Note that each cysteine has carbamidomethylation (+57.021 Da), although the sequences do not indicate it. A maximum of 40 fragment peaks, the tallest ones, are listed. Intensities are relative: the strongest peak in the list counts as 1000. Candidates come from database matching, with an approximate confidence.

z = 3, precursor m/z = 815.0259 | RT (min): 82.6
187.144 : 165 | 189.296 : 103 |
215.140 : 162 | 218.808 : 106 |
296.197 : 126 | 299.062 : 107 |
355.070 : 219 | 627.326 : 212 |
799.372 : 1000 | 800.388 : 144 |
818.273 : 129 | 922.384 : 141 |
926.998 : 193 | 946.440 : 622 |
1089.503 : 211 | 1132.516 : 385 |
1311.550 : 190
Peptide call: YK[+114.0429]DAADSGPYEWFGDFASFR
Assignment confidence: good
Modifications: a diglycine remnant of ubiquitin on K2
Theoretical neutral mass: 2442.0553 Da
Precursor error: +0.2 ppm
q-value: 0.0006
Observed mass: 2442.056 Da
Fragment matches:
187.144 : 165 (?) | 189.296 : 103 (?) |
215.140 : 162 (?) | 218.808 : 106 (?) |
296.197 : 126 (?) | 299.062 : 107 (?) |
355.070 : 219 (?) | 627.326 : 212 (y5) |
799.372 : 1000 (y7) | 800.388 : 144 (?) |
818.273 : 129 (?) | 922.384 : 141 (b8) |
926.998 : 193 (?) | 946.440 : 622 (y8) |
1089.503 : 211 (?) | 1132.516 : 385 (y9) |
1311.550 : 190 (b11)

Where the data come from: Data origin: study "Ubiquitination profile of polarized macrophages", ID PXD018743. Biological source: Mus musculus. Recorded for this sample: material: macrophages; treatment: interleukin-4; extract: K-ε-GG ubiquitin remnant peptide enrichment. Proteolytic enzyme: trypsin. Fragmentation: HCD; instrument: Q Exactive.